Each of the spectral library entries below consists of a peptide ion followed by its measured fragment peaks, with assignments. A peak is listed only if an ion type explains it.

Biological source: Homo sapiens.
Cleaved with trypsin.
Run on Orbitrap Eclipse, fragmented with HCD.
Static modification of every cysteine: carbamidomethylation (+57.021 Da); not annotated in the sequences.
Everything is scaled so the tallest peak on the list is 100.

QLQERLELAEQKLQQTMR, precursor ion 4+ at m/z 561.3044
  214.154 12 <a2>
  224.140 7 <b2-H2O>
  258.110 7 <QE internal>
  508.274 10 <y8-NH3(2+)>
  535.266 17 <y4>
  556.805 61 <precursor-H2O(4+)>
  557.056 100 <precursor-NH3(4+)>
  557.306 66 <precursor-NH3(4+) iso1>
  572.301 16 <y9-H2O(2+)>
  581.308 10 <y9(2+)>
  596.826 13 <b10-H2O(2+)>
  597.320 9 <b10-NH3(2+)>
  616.829 28 <y10(2+)>
  625.001 8 <y15(3+)>
  638.334 8 <b5-NH3>
  660.853 9 <b11-H2O(2+)>
  661.357 12 <b11-H2O(2+) iso1>
  663.326 42 <y5>
  667.693 32 <y16(3+)>
  673.363 15 <y11(2+)>
  705.393 7 <y17(3+)>
  776.414 24 <y6>
  880.459 21 <b7-NH3>
  904.497 11 <y7>
Estimated confidence: 99%

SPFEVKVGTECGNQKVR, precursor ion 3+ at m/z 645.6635
  120.080 17 <immonium F>
  157.096 38 <a2>
  175.118 15 <y1>
  185.091 33 <b2>
  217.132 8 <PF-CO internal>
  228.170 7 <VK internal>
  245.129 7 <PF internal>
  249.124 3 <FE-CO internal>
  274.187 6 <y2>
  277.117 10 <FE internal>
  314.148 10 <b3-H2O>
  332.160 13 <b3>
  374.170 6 <PFE internal>
  376.184 5 <FEV internal>
  402.279 7 <y3>
  431.220 24 <y7(2+)>
  433.204 6 <a4>
  461.202 25 <b4>
  473.237 7 <PFEV internal>
  495.743 5 <y8(2+)>
  530.339 7 <y4>
  560.269 16 <b5>
  574.776 24 <y10(2+)>
  584.299 31 <y15(3+)>
  584.635 41 <y15(3+) iso1>
  616.651 84 <y16(3+)>
  624.311 39 <y11(2+)>
  639.659 28 <precursor-H2O(3+)>
  639.992 48 <precursor-NH3(3+)>
  679.851 7 <y12-NH3(2+)>
  684.375 4 <y6-NH3>
  688.357 63 <b6>
  701.402 19 <y6>
  729.374 5 <y13-NH3(2+)>
  737.892 67 <y13(2+)>
  787.434 6 <b7>
  793.405 16 <y14-H2O(2+)>
  802.413 65 <y14(2+)>
  861.432 21 <y7>
  867.444 11 <y15-NH3(2+)>
  875.948 100 <y15(2+)>
  924.480 5 <y16(2+)>
  990.483 8 <y8>
  1148.547 37 <y10>
  1247.614 17 <y11>
Estimated confidence: 99%

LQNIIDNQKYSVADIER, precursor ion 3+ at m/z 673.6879
  136.076 4 <immonium Y>
  175.119 12 <y1>
  200.139 22 <NI-CO internal>
  225.124 17 <b2-NH3>
  228.134 16 <NI internal>
  242.150 62 <b2>
  243.109 8 <QN internal>
  339.168 7 <b3-NH3>
  356.194 30 <b3>
  417.248 15 <y3>
  441.282 6 <a4>
  469.278 11 <b4>
  532.274 17 <y4>
  540.790 7 <y9(2+)>
  595.809 6 <y10-H2O(2+)>
  603.313 29 <y5>
  661.840 12 <y11(2+)>
  710.351 8 <y12-H2O(2+)>
  710.838 8 <y12-NH3(2+)>
  719.353 29 <y12(2+)>
  767.379 9 <y13-NH3(2+)>
  775.898 57 <y13(2+)>
  789.412 51 <y7>
  832.439 19 <y14(2+)>
  880.949 16 <y15-NH3(2+)>
  881.447 22 <y15-NH3(2+) iso1>
  889.461 100 <y15(2+)>
  944.976 15 <y16-NH3(2+)>
  952.477 68 <y8>
  1080.578 20 <y9>
  1437.688 19 <y12>
  1550.802 9 <y13>
Estimated confidence: 99%

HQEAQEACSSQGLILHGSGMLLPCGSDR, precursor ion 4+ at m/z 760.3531
  175.118 16 <y1>
  266.124 7 <b2>
  346.144 42 <y6(2+)>
  362.155 10 <b6(2+)>
  434.198 7 <y4>
  466.205 9 <b4>
  691.282 100 <y6>
  693.816 7 <y13(2+)>
  723.305 19 <b6>
  794.341 16 <b7>
  804.366 13 <y7>
  995.953 20 <b19(2+)>
  999.492 6 <y19(2+)>
  1043.023 7 <y20(2+)>
  1061.472 25 <b20(2+)>
  1118.016 28 <b21(2+)>
  1174.550 7 <b22(2+)>
  1249.560 11 <y12>
Estimated confidence: 99%